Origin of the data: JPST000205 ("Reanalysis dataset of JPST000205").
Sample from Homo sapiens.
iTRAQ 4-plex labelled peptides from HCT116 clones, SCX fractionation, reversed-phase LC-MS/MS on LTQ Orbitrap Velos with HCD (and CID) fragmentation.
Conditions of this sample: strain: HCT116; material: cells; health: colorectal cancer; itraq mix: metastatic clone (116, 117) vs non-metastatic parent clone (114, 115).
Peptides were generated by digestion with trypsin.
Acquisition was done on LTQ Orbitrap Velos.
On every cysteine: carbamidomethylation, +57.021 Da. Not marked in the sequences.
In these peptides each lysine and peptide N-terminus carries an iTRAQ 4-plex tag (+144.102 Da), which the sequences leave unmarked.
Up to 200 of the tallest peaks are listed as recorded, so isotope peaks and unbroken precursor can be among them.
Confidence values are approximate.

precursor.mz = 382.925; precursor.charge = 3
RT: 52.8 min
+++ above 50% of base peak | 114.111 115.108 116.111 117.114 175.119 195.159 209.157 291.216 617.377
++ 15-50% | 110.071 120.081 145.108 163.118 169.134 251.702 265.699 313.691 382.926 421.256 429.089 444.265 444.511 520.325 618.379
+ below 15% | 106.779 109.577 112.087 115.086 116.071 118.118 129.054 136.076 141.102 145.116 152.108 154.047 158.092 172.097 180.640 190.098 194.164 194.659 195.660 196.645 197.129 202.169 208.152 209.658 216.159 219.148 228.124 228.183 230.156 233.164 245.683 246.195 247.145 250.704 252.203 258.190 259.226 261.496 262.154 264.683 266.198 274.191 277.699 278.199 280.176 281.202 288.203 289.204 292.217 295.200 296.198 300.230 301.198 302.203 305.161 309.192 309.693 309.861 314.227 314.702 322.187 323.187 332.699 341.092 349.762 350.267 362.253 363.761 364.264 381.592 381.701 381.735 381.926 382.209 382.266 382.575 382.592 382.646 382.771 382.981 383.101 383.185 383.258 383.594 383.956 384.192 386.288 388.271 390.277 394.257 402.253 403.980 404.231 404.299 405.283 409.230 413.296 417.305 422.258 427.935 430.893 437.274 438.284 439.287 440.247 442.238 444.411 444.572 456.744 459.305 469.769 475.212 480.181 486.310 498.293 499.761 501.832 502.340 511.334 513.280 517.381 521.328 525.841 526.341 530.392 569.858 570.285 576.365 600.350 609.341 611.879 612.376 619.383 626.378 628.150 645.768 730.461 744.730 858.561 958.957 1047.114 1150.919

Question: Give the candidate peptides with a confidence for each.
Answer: {"KIPVVFR": 0.99}

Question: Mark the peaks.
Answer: y1 175.119; y2 322.187; y3 421.256; y4 520.325; y5 617.377; y5^2 309.192; y6 730.461; b1 417.305; b1^2 209.157; b2 530.392; b2^2 265.699; b3^2 314.227; b4^2 363.761; b5^2 413.296; y1-17 158.092; y2-17 305.161; y3-17 404.231; y5-17 600.350; p^3 382.926; PVV internal 296.198; immonium R-17 112.087; immonium F 120.081; cleaved tag 145.108; tag reporter 114.111; tag reporter 115.108; tag reporter 116.111; tag reporter 117.114; tag reporter+i 118.118; b1^2+i 209.658; b2^2+i 266.198; y5^2+i 309.693; y2+i 323.187; b4^2+i 364.264; y3+i 422.258; y4+i 521.328; y5+i 618.379; y5+2i 619.383

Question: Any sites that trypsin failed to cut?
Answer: 1 missed, following K1.

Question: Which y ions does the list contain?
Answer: y1, y2, y3, y4, y5 and y6.